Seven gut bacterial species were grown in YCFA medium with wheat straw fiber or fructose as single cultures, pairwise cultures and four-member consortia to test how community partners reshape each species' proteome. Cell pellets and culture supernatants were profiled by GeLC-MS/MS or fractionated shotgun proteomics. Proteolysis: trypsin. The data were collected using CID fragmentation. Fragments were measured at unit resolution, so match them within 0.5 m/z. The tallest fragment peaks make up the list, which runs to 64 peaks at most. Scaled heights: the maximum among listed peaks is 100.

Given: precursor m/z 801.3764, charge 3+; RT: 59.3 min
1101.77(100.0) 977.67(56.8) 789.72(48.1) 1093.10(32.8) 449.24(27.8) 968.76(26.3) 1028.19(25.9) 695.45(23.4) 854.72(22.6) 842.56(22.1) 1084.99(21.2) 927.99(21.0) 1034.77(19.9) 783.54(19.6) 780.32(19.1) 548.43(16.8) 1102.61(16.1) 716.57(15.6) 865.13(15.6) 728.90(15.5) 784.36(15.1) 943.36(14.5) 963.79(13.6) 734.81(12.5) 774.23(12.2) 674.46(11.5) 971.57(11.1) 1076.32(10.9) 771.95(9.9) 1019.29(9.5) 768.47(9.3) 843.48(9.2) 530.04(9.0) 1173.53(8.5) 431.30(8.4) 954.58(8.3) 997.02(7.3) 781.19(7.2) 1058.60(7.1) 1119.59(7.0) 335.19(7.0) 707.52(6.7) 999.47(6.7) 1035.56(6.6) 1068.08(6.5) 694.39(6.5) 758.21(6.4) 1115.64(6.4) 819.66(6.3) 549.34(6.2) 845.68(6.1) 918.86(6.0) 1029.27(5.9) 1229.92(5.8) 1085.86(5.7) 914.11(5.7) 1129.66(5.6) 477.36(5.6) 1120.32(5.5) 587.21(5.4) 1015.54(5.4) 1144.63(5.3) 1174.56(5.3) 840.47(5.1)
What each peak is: [(335.19, "y3"), (431.30, "y4-H2O"), (449.24, "y4"), (530.04, "y9²⁺"), (548.43, "y5"), (549.34, "y5+i"), (674.46, "b6"), (694.39, "y12²⁺"), (695.45, "y6"), (707.52, "b13-H2O²⁺"), (716.57, "b13²⁺"), (734.81, "y19³⁺"), (771.95, "b14-H2O²⁺"), (842.56, "y7"), (843.48, "y7+i"), (854.72, "b15²⁺"), (865.13, "y15²⁺"), (927.99, "b16²⁺"), (943.36, "y16²⁺"), (954.58, "y8-NH3"), (968.76, "b17-H2O²⁺"), (971.57, "y8"), (977.67, "b17²⁺"), (999.47, "y17²⁺"), (1015.54, "b9"), (1019.29, "y18-H2O²⁺"), (1028.19, "y18²⁺"), (1034.77, "b18²⁺"), (1058.60, "y9"), (1076.32, "b19-H2O²⁺"), (1084.99, "b19²⁺"), (1101.77, "y19²⁺"), (1119.59, "b20-H2O²⁺"), (1173.53, "y10"), (1174.56, "y10+i")]
Rank 1: VTFGIRPEDVDDSEM[+15.9949]FVNTSK 0.99
Chemical formula: C103H160N26O38S | Calculated mass: 2401.1108 Da | Error: -1.4 ppm | Bonds covered: 15 of 20 | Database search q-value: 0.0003 | Protein: Multiple sugar transport system ATP-binding protein (SAMN02745229_02820, A0A1M5ZY59) | Measured neutral mass: 2401.107 Da